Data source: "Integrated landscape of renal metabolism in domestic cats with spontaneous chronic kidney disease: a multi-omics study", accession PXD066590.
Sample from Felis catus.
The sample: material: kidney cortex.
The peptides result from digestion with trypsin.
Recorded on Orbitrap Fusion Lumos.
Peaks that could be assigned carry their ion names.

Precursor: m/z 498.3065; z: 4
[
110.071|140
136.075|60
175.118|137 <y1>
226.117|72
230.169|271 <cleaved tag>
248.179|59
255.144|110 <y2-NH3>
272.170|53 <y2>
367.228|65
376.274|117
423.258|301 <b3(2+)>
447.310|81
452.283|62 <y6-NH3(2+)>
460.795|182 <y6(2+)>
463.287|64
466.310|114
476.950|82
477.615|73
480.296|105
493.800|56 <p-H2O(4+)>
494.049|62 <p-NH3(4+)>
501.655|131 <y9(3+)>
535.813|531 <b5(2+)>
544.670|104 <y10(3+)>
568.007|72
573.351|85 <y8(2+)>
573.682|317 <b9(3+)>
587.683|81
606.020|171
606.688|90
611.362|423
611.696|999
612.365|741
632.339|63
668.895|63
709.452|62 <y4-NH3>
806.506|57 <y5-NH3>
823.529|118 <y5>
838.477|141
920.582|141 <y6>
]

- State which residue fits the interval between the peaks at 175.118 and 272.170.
  Gap 97.052: proline (P), residue mass 97.053.

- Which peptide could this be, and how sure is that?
    [TMT6plex]-EEK[TMT6plex]PQPPPK[TMT6plex]PR [high, 99%]

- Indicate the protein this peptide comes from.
  Hydroxysteroid dehydrogenase-like protein 2 (HSDL2, A0ABI7WWQ2), residues 298 to 308.

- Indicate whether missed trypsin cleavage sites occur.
  Missed sites: 0.

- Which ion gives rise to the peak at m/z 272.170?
  Peak at m/z 272.170, assigned y2: the last 2 residues (PR), charge 1+.